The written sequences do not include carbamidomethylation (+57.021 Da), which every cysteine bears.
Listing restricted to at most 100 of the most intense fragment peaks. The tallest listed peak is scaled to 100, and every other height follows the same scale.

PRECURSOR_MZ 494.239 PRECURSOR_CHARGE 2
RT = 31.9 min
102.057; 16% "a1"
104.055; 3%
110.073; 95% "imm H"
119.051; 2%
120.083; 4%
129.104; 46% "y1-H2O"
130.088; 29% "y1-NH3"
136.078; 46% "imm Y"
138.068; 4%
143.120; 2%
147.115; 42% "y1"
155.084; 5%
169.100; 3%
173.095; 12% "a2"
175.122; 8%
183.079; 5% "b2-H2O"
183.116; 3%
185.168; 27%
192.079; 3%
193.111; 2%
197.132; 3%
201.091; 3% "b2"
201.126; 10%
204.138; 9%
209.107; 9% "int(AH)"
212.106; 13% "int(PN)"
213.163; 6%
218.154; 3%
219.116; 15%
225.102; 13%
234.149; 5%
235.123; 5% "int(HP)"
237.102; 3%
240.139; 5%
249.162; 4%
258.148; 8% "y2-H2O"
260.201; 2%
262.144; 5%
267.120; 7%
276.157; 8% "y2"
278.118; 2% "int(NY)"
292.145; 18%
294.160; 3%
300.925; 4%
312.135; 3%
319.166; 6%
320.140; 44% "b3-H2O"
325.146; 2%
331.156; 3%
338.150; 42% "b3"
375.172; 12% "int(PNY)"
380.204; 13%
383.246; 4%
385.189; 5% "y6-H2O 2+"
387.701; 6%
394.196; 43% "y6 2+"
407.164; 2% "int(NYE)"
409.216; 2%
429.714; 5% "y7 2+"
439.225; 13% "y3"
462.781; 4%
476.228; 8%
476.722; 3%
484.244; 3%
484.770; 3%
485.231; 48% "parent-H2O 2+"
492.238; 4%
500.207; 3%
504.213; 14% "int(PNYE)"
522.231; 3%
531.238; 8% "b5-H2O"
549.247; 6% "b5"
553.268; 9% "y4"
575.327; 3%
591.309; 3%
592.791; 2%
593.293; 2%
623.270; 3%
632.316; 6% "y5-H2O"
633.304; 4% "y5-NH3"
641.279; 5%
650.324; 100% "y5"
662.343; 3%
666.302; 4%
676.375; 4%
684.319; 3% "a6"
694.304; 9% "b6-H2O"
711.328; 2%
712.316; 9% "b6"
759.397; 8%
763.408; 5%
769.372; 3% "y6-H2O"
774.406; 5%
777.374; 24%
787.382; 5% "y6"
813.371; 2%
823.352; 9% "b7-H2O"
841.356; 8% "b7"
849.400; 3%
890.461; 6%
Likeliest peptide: EAHPNYEK
Confidence in the match: almost certain, 99%
Also possible: none
Formula: C43H62N12O15; Calculated monoisotopic mass: 986.4458 Da; Share of listed intensity explained: 69%; Bond coverage: 7 of 7; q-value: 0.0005; Precursor neutral mass: 986.463 Da; Specificity: one end was not made by the enzyme

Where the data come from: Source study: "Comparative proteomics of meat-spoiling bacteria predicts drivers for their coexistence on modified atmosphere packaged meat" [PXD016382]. Recorded for this sample: material: bacterial cells; medium: meat simulation medium; time: exponential growth phase. The proteins were cleaved with trypsin. Measured on Q Exactive HF-X (HCD).